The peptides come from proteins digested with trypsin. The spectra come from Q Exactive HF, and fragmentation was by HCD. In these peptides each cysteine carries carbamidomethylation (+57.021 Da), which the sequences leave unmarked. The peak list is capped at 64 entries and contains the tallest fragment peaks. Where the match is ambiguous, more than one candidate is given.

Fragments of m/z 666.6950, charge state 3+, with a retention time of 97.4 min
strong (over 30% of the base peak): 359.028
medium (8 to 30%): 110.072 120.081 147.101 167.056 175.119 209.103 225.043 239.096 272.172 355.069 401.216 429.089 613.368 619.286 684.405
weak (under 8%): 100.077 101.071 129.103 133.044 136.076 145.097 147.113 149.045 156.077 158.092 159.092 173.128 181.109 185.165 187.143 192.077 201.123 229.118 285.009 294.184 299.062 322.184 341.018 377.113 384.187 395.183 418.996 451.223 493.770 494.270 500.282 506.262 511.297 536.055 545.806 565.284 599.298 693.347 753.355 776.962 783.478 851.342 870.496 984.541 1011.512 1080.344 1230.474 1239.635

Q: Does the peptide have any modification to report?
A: No reportable modification.

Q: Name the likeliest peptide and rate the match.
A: AHWLAHGAGINSVAIVPER
Estimated confidence: confident

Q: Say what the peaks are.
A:
imm(H) 110.072
y1-NH3 158.092
imm(W) 159.092
y1 175.119
a2 181.109
b2 209.103
y3-NH3 384.187
b3 395.183
y3 401.216
b9^2+ 451.223
y4 500.282
b12-H2O^2+ 599.298
y5 613.368
y6 684.405
b14^2+ 693.347
y7 783.478
y8 870.496
y9 984.541

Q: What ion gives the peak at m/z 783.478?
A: The peak at m/z 783.478 is assigned to y7, which represents the last 7 residues (VAIVPER), charge 1+.

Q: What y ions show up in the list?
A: y1, y3, y4, y5, y6, y7, y8 and y9.

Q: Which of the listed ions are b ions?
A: b2, b3, b9 and b14.

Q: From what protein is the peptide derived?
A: EF-hand domain-containing protein (CHLRE_13g562800v5, A0A2K3CZ36), residues 782 to 800.